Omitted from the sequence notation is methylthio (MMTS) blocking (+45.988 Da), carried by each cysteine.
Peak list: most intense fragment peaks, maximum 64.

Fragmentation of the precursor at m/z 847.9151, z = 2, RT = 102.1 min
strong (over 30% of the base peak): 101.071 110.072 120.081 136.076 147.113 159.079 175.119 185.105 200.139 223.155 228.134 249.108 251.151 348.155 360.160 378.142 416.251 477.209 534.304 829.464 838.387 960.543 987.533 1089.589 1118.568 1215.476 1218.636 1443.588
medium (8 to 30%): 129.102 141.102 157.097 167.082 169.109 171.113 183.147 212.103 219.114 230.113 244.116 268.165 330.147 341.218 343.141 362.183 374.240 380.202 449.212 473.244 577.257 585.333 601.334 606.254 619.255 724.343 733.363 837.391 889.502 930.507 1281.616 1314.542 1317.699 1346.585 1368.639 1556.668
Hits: {"TGAPSYMGTPMNLNLK": "99%"}
Modified residues: none
Chemical formula: C73H119N19O23S2
Mass error: -0.7 ppm
Backbone bonds with an ion: 10 of 15
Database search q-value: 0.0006
Source protein: Pre-mRNA polyadenylation factor Fip1 domain-containing protein (FIP1L1L, A0A8V0YCT7)
Taxon: Gallus gallus
Neutral mass: 1693.816 Da
Order not shown by the fragments: T1-G2, P10-L13, N14-L15
Ion assignments:
129.102 → y1-H2O
136.076 → Imm-Y
147.113 → y1
159.079 → b2
212.103 → b3-H2O
230.113 → b3
330.147 → int. TPM
341.218 → int. LNL
343.141 → int. PMN
348.155 → int. PSY
374.240 → y3
577.257 → b6
724.343 → y13-H2O^2+
733.363 → y13^2+
829.464 → y7
930.507 → y8
987.533 → y9
1118.568 → y10
1281.616 → y11
1368.639 → y12

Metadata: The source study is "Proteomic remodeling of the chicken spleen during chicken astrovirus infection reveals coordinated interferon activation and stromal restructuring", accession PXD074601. The sample derives from Gallus gallus. Experimental condition: strain: specific-pathogen-free White Leghorn; material: spleen; time: 4 days post-infection. The peptides result from digestion with trypsin. Source instrument: Q Exactive.